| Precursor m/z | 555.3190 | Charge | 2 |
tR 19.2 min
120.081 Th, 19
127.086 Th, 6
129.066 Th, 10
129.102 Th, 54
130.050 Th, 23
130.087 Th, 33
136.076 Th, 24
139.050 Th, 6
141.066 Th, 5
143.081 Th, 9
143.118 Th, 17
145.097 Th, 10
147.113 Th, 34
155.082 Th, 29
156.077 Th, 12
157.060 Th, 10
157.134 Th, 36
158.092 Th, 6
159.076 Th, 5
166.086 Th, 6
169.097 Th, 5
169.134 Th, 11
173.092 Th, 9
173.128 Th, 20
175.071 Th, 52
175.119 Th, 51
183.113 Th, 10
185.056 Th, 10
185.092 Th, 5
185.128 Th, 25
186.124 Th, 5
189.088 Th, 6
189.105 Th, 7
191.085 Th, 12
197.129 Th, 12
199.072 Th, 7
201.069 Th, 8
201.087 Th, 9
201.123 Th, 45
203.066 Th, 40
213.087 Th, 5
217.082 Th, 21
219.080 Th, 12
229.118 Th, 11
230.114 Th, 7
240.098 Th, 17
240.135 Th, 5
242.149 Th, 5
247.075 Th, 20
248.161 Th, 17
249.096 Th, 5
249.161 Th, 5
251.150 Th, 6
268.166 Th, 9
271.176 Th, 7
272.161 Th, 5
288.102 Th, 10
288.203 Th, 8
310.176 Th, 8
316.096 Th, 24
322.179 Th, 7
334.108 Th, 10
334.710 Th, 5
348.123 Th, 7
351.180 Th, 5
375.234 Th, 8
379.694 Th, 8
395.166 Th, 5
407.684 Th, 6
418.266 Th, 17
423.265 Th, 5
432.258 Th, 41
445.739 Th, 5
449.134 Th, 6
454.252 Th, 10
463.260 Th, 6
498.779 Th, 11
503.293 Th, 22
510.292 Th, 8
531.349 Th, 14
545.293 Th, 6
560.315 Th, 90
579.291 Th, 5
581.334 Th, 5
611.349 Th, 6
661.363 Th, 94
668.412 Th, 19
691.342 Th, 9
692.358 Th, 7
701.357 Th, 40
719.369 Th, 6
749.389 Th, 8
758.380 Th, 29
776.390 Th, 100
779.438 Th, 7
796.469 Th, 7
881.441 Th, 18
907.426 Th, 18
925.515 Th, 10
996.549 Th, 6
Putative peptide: LAEQHLGLTK
Match confidence: 99%
Other candidates: none
Elemental formula: C49H84N14O15; Calculated monoisotopic mass: 1108.6241 Da; Precursor mass error: -0.6 ppm; Source protein: Spectrin beta chain, non-erythrocytic 1 (Sptbn1, Q62261); Location: 240-249; Protein's organism: Mus musculus; Measured neutral mass: 1108.623 Da
Peaks accounted for:
y1: 147.113
y2: 248.161
y4: 418.266
y5: 531.349
y6: 668.412
y6^2: 334.710
y7: 796.469
y8: 925.515
y8^2: 463.260
y9: 996.549
y9^2: 498.779
b2: 185.128
b5: 579.291
b7: 749.389
y1-18: 129.102
y1-17: 130.087
y7-17: 779.438
y8-18^2: 454.252
a2: 157.134

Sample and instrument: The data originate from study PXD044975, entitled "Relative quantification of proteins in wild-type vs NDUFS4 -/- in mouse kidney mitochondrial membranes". The sample comes from Mus musculus. For digestion, trypsin was used. Acquisition details: instrument Q Exactive HF, fragmentation HCD.